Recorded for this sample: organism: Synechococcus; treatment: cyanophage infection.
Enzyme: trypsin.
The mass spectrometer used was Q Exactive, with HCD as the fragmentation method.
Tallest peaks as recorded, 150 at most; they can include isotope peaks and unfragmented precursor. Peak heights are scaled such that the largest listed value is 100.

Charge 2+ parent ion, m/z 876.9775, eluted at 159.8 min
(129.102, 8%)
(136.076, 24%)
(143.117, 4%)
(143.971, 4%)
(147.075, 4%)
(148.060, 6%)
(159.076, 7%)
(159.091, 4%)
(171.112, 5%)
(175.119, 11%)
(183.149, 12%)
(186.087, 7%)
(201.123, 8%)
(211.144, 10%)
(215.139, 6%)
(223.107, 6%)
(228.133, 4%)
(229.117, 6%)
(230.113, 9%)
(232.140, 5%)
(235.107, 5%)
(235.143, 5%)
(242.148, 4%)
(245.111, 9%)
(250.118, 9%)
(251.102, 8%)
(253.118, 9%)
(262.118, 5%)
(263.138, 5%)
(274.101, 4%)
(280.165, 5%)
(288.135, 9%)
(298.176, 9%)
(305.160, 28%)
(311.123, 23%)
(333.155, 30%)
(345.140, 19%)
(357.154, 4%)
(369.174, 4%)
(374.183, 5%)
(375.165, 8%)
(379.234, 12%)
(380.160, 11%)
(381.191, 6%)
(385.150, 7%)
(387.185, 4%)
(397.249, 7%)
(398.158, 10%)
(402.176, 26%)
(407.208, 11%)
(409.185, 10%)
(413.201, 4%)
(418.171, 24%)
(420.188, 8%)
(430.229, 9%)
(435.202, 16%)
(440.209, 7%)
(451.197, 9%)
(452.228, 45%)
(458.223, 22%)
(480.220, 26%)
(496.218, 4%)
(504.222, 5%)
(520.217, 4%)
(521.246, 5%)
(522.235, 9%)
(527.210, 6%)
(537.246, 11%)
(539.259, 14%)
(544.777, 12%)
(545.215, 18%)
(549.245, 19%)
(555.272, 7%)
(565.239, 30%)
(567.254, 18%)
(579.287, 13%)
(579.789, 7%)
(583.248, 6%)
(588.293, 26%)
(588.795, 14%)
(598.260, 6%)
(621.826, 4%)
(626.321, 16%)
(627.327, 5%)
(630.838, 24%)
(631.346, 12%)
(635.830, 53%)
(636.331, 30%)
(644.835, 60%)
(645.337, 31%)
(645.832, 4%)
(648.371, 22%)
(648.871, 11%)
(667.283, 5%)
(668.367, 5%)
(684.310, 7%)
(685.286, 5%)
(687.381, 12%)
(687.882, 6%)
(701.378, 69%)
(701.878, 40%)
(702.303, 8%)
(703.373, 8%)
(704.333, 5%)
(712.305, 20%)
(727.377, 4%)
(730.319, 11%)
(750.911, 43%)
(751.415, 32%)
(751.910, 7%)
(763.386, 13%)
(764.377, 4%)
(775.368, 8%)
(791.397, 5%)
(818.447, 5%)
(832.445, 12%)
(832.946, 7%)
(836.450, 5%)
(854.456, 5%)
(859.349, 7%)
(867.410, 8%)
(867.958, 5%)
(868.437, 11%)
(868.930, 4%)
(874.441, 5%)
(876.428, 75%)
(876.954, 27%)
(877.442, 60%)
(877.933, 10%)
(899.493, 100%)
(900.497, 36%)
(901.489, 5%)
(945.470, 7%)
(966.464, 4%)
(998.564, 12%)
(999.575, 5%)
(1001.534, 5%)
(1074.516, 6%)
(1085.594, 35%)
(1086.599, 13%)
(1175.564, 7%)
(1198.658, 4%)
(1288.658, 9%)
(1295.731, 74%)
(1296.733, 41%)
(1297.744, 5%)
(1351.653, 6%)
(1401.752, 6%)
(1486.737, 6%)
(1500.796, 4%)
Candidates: {"IDTGAPISVPVGEATLGR": "99%"}
Share of listed intensity explained: 24%
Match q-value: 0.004
Explained peaks: y1+ 175.119, y2+ 232.140, y7+ 703.373, y9+ 899.493, y10+ 998.564, y11+ 1085.594, y13+ 1295.731, y13++ 648.371, b2+ 229.117, b4+ 387.185, b5+ 458.223, b6+ 555.272, b7+ 668.367, b9+ 854.456, b4-H2O+ 369.174, b5-H2O+ 440.209, b9-H2O+ 836.450, a2+ 201.123, a5+ 430.229, int. TGA 230.113, int. DTG 274.101, int. PIS-H2O 280.165, int. PIS 298.176, int. DTGA 345.140, y13++ iso1 648.871, y9+ iso1 900.497, y10+ iso1 999.575, y11+ iso1 1086.599, y13+ iso1 1296.733, y13+ iso2 1297.744